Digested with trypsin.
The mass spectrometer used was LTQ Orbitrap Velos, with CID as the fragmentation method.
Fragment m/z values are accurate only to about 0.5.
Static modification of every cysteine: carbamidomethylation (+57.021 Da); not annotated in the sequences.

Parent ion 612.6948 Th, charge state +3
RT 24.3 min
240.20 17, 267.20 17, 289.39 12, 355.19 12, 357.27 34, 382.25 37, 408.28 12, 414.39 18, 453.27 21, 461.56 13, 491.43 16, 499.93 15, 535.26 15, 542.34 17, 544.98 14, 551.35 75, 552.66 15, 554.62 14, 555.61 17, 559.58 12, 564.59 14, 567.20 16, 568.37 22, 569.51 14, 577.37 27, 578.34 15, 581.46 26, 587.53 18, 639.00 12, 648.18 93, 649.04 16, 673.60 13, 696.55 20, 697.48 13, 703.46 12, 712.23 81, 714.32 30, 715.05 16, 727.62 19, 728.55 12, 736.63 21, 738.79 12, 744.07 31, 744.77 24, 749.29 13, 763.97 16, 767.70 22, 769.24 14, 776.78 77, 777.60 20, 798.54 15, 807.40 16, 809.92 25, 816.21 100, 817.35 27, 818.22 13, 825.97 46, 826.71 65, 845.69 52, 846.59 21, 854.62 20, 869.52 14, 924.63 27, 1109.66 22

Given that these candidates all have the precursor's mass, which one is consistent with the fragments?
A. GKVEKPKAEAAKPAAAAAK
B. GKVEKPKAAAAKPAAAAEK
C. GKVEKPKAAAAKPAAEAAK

The answer is A. Count of matched b and y ions: 20 for A, 11 for B and 13 for C.

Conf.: 99%
Explained peaks:
267.20 b3-H2O or y9³⁺
357.27 y12³⁺
499.93 y11²⁺
535.26 y12²⁺
542.34 b5
551.35 y17³⁺
555.61 b11²⁺
648.18 y14²⁺
712.23 y15²⁺
727.62 y8
738.79 b15²⁺
776.78 y16²⁺
798.54 y9
809.92 b17²⁺
825.97 y17²⁺
845.69 b18²⁺
869.52 y10
1109.66 b11